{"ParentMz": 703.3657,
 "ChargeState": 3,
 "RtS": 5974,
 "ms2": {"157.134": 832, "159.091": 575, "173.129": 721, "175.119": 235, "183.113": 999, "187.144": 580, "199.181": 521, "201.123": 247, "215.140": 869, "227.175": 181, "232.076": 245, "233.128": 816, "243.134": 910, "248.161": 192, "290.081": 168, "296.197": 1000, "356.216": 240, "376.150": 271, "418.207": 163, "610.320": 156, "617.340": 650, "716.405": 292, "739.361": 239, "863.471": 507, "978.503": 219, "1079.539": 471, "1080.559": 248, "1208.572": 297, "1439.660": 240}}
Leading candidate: VTLIELAC(cam)ETDFVAKNER 50%; else VTLLELAC(cam)ETDFVAKNER 35%
Observed mass: 2107.075 Da
Assignments for the leading candidate: 296.20 [b3-H2O] | 183.11 [b2-H2O] | 243.13 [internal IE] | 215.14 [internal TL] | 173.13 [a2] | 617.34 [y5] | 187.14 [internal TL-CO] | 199.18 [internal LI-CO] | 863.47 [y7] | 1079.54 [y9] | 1208.57 [y10] | 716.41 [y6] | 201.12 [b2] | 232.08 [internal AC(cam)] | 1439.66 [y12] | 356.22 [internal LIE] | 175.12 [y1] | 978.50 [y8] | 227.18 [internal LI] | 290.08 [internal C(cam)E] | 418.21 [y3]

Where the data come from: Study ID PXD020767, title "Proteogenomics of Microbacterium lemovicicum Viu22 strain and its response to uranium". Source species: Microbacterium sp. LEw-1055. Sample conditions: strain: Viu22. Proteins were proteolysed with trypsin. Acquisition was done on Q Exactive HF.